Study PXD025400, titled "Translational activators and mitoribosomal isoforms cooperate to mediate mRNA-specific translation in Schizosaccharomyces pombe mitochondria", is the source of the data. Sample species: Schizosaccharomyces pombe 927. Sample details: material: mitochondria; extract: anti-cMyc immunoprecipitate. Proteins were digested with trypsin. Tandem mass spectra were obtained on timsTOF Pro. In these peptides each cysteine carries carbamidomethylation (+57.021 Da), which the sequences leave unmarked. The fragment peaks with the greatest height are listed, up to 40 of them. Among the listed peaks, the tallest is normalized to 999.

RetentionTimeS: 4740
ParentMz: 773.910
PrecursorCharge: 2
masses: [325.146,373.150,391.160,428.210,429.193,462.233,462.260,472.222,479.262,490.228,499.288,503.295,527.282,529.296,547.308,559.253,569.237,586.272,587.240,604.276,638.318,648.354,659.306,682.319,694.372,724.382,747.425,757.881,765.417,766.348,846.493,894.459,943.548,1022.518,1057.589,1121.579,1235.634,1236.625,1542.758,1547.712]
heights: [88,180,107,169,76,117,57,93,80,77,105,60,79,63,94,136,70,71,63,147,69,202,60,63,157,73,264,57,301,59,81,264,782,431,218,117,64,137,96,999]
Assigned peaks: 462.260 is y4+ | 648.354 is y6+ | 747.425 is y7+ | 846.493 is y8+ | 943.548 is y9+ | 1057.589 is y10+ | 529.296 is y10++ | 391.160 is b3+ | 490.228 is b4+ | 604.276 is b5+ | 373.150 is b3-H2O+ | 472.222 is b4-H2O+ | 586.272 is b5-H2O+ | 587.240 is b5-NH3+ | 462.233 is a4+
Hits:
  EFNVNPVVSVDSLK (firm, 99%)
Elemental formula: C69H111N17O23; Calculated monoisotopic mass: 1545.8039 Da; Matched intensity: 39%; Backbone bonds with an ion: 7 of 13; Organism: Schizosaccharomyces pombe; Order taken from the database: E1-N3, S9-V10, D11-K14
Probably co-isolated: EAINVQEAFETVAK (2+), giving 527.282 is b5+ | 547.308 is y5+ | 694.372 is y6+ | 765.417 is y7+ | 894.459 is y8+ | 1022.518 is y9+ | 1121.579 is y10+ | 1235.634 is y11+